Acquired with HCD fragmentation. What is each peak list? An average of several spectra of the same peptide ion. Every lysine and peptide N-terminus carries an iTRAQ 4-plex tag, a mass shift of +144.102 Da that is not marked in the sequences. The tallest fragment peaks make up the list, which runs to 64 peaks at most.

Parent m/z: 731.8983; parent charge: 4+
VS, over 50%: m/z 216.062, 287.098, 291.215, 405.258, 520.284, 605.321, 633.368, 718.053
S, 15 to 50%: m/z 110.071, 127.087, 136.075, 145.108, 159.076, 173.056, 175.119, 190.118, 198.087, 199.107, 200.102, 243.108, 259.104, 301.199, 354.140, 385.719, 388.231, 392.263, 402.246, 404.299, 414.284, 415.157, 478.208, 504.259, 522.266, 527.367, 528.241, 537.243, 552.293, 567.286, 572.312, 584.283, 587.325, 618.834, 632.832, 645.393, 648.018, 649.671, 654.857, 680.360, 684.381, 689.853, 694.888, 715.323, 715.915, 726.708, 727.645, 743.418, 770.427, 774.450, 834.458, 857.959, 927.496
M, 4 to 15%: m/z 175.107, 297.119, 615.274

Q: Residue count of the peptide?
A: Its length is 19 residues.

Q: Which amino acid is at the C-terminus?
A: K, lysine.

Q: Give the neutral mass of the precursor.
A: Evaluating 4 × (m/z − 1.00728) gives 2923.564 Da.

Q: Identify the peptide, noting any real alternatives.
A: NYDKDKYNIQINNVHIDNK
Reliability: 99%

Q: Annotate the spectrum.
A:
- 110.071: imm(H)
- 136.075: imm(Y)
- 145.108: tag ion
- 291.215: y1
- 385.719: y5²⁺
- 388.231: y2-NH3
- 405.258: y2
- 520.284: y3
- 537.243: b3
- 572.312: b10³⁺
- 633.368: y4
- 648.018: b12³⁺
- 680.360: b7²⁺
- 727.645: prec-NH3⁴⁺
- 770.427: y5
- 857.959: b10²⁺

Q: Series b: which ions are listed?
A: b3, b7, b10 and b12.

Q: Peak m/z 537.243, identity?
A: m/z 537.243 is assigned as b3, that is, the first 3 residues (NYD), charge 1+.

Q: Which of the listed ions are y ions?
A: y1, y2, y3, y4 and y5.